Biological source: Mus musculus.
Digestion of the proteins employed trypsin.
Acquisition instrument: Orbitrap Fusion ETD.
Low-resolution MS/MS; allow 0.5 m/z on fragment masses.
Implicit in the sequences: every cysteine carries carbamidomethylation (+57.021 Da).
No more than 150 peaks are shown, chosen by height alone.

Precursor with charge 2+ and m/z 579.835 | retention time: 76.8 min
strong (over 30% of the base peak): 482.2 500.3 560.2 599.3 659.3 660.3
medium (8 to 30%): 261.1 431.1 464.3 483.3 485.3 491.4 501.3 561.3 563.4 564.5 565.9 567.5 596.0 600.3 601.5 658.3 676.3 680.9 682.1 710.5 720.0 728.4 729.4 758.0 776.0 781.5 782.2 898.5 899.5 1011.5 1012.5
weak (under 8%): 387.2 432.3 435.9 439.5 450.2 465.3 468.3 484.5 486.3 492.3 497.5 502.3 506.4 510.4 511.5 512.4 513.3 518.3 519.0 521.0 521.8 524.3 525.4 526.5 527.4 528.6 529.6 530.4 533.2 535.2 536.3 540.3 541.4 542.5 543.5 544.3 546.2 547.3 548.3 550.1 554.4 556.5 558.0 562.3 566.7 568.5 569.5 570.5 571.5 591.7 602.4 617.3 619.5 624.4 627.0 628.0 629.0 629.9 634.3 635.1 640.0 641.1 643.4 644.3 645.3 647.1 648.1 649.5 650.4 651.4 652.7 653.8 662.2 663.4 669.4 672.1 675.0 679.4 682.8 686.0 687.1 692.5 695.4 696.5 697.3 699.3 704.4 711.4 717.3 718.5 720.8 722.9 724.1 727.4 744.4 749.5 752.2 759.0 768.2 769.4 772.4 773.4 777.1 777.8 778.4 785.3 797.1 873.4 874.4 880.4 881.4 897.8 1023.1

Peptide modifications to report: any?
No.

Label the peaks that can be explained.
[(261.1, "y2+ +LE"), (431.1, "y4+ +GI"), (560.2, "y5+ +E"), (659.3, "y6+ +V"), (772.4, "y7+ +I"), (873.4, "y8+ +T"), (387.2, "b4+"), (500.3, "b5+ +I"), (599.3, "b6+ +V"), (728.4, "b7+ +E"), (898.5, "b9+ +GI"), (1011.5, "b10+ +L"), (482.2, "b5-H2O+"), (710.5, "b7-H2O+"), (880.4, "b9-H2O+"), (432.3, "y4+ isotope"), (483.3, "b5-H2O+ isotope"), (501.3, "b5+ isotope"), (561.3, "y5+ isotope"), (600.3, "b6+ isotope"), (660.3, "y6+ isotope"), (711.4, "b7-H2O+ isotope"), (729.4, "b7+ isotope"), (773.4, "y7+ isotope"), (899.5, "b9+ isotope"), (1012.5, "b10+ isotope")]

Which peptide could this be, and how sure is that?
ATITIVEGILE
Certainty: 99%

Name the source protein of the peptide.
Transmembrane glycoprotein NMB (Gpnmb, Q99P91), residues 383 to 393.